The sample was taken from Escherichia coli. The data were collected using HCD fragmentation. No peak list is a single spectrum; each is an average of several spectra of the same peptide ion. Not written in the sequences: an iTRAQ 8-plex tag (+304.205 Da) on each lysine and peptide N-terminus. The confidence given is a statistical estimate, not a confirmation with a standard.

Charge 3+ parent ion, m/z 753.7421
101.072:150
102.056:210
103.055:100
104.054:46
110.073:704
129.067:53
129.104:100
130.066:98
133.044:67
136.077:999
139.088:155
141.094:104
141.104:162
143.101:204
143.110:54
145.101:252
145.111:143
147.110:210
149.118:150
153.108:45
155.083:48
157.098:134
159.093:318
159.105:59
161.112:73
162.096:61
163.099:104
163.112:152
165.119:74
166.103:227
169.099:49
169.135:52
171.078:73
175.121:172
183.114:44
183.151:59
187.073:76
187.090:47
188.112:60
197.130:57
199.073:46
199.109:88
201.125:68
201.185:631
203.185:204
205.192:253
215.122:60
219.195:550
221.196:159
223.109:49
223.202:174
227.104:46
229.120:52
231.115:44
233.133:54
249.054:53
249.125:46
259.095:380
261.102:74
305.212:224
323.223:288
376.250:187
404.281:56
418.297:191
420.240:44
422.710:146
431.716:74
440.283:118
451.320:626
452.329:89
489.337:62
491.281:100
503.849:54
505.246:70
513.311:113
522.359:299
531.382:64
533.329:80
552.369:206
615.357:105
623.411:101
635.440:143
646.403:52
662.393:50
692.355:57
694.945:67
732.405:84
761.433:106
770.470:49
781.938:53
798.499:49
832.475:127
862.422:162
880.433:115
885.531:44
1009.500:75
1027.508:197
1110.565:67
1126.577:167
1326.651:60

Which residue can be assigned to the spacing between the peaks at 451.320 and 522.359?
Observed 71.039, residue mass 71.037, matched to alanine (A).

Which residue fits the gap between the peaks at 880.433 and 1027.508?
Peak-to-peak difference 147.075; matches phenylalanine (F), residue mass 147.068.

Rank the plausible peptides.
{"ADGSGTSFVFTSYLAK": 0.99}

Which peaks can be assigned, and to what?
y1 (451.320) | y2 (522.359) | y3 (635.440) | y4 (798.499) | y5 (885.531) | b1 (376.250) | b2 (491.281) | b5 (692.355) | b7 (880.433) | b8 (1027.508) | b9 (1126.577) | b7-H2O (862.422) | b8-H2O (1009.500) | imm Y (136.077) | cleaved tag (305.212) | y1 M+1 (452.329)

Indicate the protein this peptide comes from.
Phosphate-binding protein PstS (pstS, P0AG82), residues 161 to 176.

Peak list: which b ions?
b1, b2, b5, b7, b8 and b9.

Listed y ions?
y1, y2, y3, y4 and y5.

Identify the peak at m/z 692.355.
m/z: 692.355 | Ion: b5 | Description: the first 5 residues (ADGSG), charge 1+